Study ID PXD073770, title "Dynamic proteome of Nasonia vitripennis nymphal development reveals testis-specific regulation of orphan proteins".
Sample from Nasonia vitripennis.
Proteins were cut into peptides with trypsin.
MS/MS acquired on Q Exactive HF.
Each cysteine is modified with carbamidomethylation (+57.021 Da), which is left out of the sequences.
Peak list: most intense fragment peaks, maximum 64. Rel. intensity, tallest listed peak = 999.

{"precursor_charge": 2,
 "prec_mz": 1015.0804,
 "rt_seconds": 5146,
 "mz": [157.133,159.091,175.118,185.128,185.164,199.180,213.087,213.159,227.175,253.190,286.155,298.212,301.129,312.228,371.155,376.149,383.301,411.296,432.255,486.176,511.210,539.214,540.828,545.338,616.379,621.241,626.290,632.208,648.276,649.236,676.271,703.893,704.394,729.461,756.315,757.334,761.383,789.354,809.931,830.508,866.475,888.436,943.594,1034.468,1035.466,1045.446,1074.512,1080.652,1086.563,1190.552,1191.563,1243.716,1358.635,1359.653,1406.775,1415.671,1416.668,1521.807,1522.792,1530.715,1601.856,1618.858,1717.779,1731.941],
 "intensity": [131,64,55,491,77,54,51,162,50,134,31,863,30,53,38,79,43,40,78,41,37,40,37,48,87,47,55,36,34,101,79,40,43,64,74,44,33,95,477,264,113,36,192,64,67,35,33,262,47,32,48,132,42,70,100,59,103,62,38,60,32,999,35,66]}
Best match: ALLLPDYYHITLAISGIR
Match confidence: 99%
Mods: none
Formula: C96H153N23O25
Precursor error: +2.7 ppm
Intensity explained: 74%
Bond coverage: 14 of 17
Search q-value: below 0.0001
Precursor neutral mass: 2028.146 Da
Fragment annotation: 1618.858 y14+; 298.212 b3+; 185.128 b2+; 809.931 y14++; 830.508 y8+; 1080.652 y10+; 943.594 y9+; 1243.716 y11+; 157.133 a2+; 866.475 y15++; 1406.775 y12+; 789.354 int PDYYHI; 616.379 y6+; 676.271 int PDYYH; 376.149 int PDY; 432.255 y4+; 1731.941 y15+; 729.461 y7+; 1521.807 y13+; 175.118 y1+; 199.180 int LL-CO; 213.087 int PD; 227.175 int LL; 545.338 y5+; 1086.563 b9+; 704.394 y12++ 13C; 383.301 a4+; 539.214 int PDYY; 703.893 y12++; 411.296 b4+; 540.828 y10++; 301.129 int YH